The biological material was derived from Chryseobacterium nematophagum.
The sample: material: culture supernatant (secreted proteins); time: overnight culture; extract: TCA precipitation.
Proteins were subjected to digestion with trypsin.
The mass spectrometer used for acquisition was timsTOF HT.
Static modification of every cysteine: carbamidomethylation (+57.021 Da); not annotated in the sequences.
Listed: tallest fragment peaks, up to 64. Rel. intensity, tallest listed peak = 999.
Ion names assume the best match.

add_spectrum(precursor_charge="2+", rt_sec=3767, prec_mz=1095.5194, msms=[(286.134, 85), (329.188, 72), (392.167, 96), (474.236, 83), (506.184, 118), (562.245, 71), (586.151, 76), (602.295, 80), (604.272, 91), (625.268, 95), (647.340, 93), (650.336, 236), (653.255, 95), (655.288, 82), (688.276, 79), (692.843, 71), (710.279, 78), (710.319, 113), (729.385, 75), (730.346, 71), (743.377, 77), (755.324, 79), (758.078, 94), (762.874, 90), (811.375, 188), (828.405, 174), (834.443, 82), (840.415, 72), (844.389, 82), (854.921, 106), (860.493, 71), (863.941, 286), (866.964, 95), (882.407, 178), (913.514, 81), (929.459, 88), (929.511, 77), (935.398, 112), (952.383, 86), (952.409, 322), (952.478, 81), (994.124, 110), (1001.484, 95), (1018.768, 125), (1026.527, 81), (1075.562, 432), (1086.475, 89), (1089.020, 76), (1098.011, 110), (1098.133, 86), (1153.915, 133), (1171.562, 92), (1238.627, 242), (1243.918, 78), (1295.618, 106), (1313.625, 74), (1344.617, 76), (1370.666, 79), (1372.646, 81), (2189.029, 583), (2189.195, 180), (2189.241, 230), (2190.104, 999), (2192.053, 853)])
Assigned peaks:
- 506.184: b4
- 650.336: y5
- 653.255: b5
- 710.279: b6
- 952.409: b8
- 1075.562: y9
- 1238.627: y10
Sequences that fit: {"DFQDFGLEYPTNLFMQPK": 0.90}
Chemical formula: C102H144N22O30S; Calculated mass: 2189.0139 Da; Explained intensity: 16%; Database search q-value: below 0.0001; Species: Chryseobacterium nematophagum; Neutral mass: 2189.024 Da; Order not shown by the fragments: D1-D4, L7-E8, P10-L13, F14-K18